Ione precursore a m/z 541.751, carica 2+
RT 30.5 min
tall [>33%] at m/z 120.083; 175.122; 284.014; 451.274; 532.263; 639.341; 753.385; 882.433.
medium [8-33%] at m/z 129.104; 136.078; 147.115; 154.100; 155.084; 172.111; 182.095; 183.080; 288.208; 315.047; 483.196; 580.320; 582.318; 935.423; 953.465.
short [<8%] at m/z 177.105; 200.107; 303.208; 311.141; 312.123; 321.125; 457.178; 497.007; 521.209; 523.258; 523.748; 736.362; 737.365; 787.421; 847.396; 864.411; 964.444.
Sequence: QAENGMYIR as its M+1 isotope
Chance of being right: 90%
Formula: C45H72N14O15S; Calculated mass: 1080.5022 Da; Taxon: Homo sapiens; Measured neutral mass: 1081.487 Da (M+1 peak); Order not shown by the fragments: none
Ions assigned:
mz,ion
136.078,imm(Y)
172.111,a2
175.122,y1
182.095,b2-18
183.080,b2-17
200.107,b2
288.208,y2
311.141,b3-18
312.123,b3-17
451.274,y3
483.196,b5-17
532.263,p-18^2+
582.318,y4
639.341,y5
736.362,y6-17
737.365,y6-17 isotope
753.385,y6
864.411,y7-18
882.433,y7
953.465,y8

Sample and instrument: Derived from Homo sapiens. Digestion enzyme: trypsin. MS2 fragmentation method: HCD.